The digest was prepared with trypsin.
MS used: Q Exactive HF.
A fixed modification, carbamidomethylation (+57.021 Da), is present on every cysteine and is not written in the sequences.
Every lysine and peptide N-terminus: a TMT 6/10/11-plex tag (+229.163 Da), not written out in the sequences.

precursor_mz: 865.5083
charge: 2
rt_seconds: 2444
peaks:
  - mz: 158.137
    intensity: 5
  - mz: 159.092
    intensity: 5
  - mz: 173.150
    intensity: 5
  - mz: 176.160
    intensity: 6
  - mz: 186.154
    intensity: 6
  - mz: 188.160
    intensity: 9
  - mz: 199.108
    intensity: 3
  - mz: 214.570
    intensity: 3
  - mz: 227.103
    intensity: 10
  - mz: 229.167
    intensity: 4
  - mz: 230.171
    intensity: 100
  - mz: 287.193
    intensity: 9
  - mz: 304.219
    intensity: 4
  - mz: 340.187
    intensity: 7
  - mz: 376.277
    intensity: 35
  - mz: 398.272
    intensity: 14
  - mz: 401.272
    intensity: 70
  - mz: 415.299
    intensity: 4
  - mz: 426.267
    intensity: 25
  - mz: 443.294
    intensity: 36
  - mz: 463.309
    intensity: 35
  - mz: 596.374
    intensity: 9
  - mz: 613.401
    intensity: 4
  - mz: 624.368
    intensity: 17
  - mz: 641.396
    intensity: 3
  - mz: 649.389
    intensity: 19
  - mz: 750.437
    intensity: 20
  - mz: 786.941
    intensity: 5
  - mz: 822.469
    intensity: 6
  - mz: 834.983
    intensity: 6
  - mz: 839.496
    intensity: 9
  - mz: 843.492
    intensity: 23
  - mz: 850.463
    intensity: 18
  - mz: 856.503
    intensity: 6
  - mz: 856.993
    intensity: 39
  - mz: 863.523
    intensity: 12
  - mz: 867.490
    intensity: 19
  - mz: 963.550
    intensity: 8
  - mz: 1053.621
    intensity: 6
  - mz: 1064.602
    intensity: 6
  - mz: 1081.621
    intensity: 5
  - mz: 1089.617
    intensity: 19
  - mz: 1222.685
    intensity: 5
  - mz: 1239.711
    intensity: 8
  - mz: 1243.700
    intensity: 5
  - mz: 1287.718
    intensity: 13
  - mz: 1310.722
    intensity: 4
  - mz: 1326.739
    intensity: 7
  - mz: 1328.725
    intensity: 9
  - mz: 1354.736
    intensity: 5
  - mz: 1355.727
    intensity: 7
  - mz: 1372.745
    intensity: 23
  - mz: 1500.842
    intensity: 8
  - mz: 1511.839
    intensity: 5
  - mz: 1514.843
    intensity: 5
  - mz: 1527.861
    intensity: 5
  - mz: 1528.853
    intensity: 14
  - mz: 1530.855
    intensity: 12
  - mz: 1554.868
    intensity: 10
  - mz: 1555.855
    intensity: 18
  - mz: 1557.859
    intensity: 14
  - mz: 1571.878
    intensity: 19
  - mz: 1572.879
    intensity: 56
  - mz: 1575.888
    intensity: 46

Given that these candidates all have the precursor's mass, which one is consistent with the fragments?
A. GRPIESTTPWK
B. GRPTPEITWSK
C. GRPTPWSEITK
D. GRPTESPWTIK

B, peptide GRPTPEITWSK.

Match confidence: 99%
What each peak is: y1 +K at 376.28, y2 +S at 463.31, y3 +W at 649.39, y4 +T at 750.44, y5 +I at 863.52, y7 +PE at 1089.62, y9 +PT at 1287.72, b1 +G at 287.19, b2 +R at 443.29, b4 +PT at 641.40, b6 +PE at 867.49, b8 +IT at 1081.62, b10 +WS at 1354.74, b2-NH3 at 426.27, b4-NH3 at 624.37, b6-NH3 at 850.46, b7-NH3 at 963.55, b8-NH3 at 1064.60, a2 at 415.30, a4 at 613.40, a6 at 839.50, a8 at 1053.62, a10 at 1326.74, precursor-H2O 2+ at 856.50, precursor-NH3 2+ at 856.99, PEI internal at 340.19, immonium W at 159.09, whole tag at 230.17